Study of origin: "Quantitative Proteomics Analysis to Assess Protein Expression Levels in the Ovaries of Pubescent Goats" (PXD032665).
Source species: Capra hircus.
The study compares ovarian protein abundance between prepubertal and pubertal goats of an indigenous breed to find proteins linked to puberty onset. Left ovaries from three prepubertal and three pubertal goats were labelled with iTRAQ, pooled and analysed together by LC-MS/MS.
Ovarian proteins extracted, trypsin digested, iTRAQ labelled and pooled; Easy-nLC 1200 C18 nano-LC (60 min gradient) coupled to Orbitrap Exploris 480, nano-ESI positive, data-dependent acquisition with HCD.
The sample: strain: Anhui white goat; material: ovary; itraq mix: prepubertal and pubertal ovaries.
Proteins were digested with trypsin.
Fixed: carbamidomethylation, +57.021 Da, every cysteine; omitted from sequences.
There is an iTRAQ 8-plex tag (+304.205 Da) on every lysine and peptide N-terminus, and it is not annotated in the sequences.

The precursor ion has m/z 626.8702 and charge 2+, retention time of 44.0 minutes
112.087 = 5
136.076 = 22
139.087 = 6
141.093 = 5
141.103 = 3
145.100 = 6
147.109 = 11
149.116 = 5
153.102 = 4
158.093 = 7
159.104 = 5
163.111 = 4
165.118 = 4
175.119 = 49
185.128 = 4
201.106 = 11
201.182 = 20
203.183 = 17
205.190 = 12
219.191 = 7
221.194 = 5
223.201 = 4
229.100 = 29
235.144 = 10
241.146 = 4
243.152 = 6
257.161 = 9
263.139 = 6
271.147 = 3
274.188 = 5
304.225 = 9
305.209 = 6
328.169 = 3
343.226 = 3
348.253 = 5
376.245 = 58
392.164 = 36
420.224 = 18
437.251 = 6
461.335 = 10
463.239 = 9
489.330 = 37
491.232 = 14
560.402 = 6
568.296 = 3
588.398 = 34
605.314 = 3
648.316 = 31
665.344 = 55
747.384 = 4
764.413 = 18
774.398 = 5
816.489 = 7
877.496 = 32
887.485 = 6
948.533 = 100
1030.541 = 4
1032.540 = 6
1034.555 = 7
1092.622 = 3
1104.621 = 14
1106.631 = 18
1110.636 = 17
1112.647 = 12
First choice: ALVPMYVR (0.99)
Modified residues: only the fixed ones
Bonds covered: 7 of 7
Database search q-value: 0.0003
Source protein: NADPH--hemoprotein reductase (A0A452FU96)
Location: 234-241
Taxon: Capra hircus
Observed mass: 1251.726 Da
Stretches of unproven order: none
Identified fragments: b1 376.245; y5 665.344; y1 175.119; b2 489.330; internal-PMY 392.164; b3 588.398; y7 877.496; y5-NH3 648.316; internal-PM 229.100; Imm-Y 136.076; y3-NH3 420.224; y6 764.413; internal-VPMY 491.232; internal-PM-CO 201.106; a2 461.335; internal-YV-CO 235.144; y2-NH3 257.161; b5 816.489; y1-NH3 158.093; internal-YV 263.139; y3 437.251; a3 560.402; y2 274.188; a1 348.253; Imm-R-NH3 112.087; y6-NH3 747.384; y4 568.296; internal-VPM 328.169